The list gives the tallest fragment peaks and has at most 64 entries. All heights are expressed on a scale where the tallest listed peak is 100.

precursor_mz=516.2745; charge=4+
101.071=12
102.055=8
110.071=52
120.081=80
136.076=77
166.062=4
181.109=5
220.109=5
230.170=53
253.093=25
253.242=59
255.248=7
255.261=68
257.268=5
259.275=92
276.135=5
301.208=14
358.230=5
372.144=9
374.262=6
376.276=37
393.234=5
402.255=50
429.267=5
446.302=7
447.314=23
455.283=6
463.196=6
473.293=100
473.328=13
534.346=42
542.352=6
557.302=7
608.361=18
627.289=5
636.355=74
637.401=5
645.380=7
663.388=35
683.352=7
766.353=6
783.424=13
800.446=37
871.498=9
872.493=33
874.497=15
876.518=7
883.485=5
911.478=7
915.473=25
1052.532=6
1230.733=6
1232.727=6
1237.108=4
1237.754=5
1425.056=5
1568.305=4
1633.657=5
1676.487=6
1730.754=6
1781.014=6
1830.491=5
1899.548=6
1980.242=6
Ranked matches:
* (tmt)-ATAYFQVHDHESAK(tmt), 99%
Calculated mass: 2061.0685 Da
Precursor error: +0.2 ppm
Bonds covered: 13 of 13
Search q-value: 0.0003
Protein match: FK506-binding protein 4/5 (MGAL_10B038088, A0A8B6G5C9)
Protein positions: 21-34
Organism: Mytilus galloprovincialis
Precursor neutral mass: 2061.069 Da
Identified fragments: [(101.071, "Q immonium"), (102.055, "E immonium"), (110.071, "H immonium"), (120.081, "F immonium"), (136.076, "Y immonium"), (230.170, "cleaved tag"), (253.093, "internal HD"), (276.135, "internal FQ"), (301.208, "b1"), (374.262, "a2"), (376.276, "y1"), (402.255, "b2"), (447.314, "y2"), (455.283, "b3-H2O"), (473.293, "b3"), (534.346, "y3"), (608.361, "a4"), (636.355, "b4"), (645.380, "y4-H2O"), (663.388, "y4"), (783.424, "b5"), (800.446, "y5"), (883.485, "a6"), (911.478, "b6"), (915.473, "y6"), (1052.532, "y7")]

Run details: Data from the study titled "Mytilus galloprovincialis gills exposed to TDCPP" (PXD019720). Biological source: Mytilus galloprovincialis. The sample: run type: fraction series; material: gills; mixed conditions: control, solvent control (acetone) and TDCPP 10 µg/L at 7 and 28 days; extract: high pH reversed-phase peptide fraction; fraction: fraction 5. Enzymatic digestion was performed using trypsin. Instrument for these spectra: LTQ Orbitrap Elite.